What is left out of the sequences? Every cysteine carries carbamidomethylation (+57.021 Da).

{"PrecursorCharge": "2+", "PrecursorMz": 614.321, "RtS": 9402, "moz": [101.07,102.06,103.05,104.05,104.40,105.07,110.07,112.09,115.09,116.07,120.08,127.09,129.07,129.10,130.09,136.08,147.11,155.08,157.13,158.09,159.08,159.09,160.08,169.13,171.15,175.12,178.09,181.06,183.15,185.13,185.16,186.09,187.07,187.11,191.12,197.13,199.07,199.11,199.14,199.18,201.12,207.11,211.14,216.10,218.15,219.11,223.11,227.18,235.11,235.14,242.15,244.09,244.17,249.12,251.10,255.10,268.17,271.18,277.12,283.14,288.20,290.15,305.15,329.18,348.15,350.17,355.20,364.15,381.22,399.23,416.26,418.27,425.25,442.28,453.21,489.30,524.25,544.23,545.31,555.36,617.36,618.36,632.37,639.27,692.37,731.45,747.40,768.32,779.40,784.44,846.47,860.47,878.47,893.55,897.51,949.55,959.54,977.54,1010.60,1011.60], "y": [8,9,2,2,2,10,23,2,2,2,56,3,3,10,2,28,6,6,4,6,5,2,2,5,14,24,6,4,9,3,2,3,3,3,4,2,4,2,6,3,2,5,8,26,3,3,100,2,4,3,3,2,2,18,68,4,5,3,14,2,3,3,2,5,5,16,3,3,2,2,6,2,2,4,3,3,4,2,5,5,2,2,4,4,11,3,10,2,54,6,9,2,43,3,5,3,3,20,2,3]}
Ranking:
  SYVVSFEQLR: secure
Calculated monoisotopic mass: 1226.6295 Da | Matched intensity: 60% | Cleavages seen: 8 of 9 | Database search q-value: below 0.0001 | Protein match: Phosphoenolpyruvate synthase (ppsA, A0ABR4RGW5) | Protein positions: 2-11 | Precursor neutral mass: 1226.627 Da
Marked peaks: [(223.11, "a2"), (251.10, "b2"), (120.08, "immonium F"), (779.40, "y6"), (878.47, "y7"), (136.08, "immonium Y"), (175.12, "y1"), (977.54, "y8"), (350.17, "b3"), (171.15, "int(VV-CO)"), (692.37, "y5"), (102.06, "immonium E"), (101.07, "immonium Q"), (416.26, "y3"), (158.09, "y1-NH3"), (199.14, "int(VV)"), (545.31, "y4"), (207.11, "int(SF-CO)"), (235.11, "int(SF)"), (271.18, "y2-NH3"), (242.15, "int(QL)"), (187.11, "int(VS)"), (288.20, "y2"), (860.47, "y7-H2O"), (399.23, "y3-NH3"), (112.09, "immonium R-NH3")]
Looks chimeric with: FEAFLQATVAK [z=2] - y1 147.11, y2 218.15, b2 277.12, b3 348.15, y4 418.27, y5 489.30, y6 617.36

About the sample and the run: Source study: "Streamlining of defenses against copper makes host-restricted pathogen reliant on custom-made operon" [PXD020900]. Species of origin: Bordetella bronchiseptica. Experimental condition: material: cells; medium: Stainer-Scholte medium. Protease used: trypsin. Recorded on Q Exactive.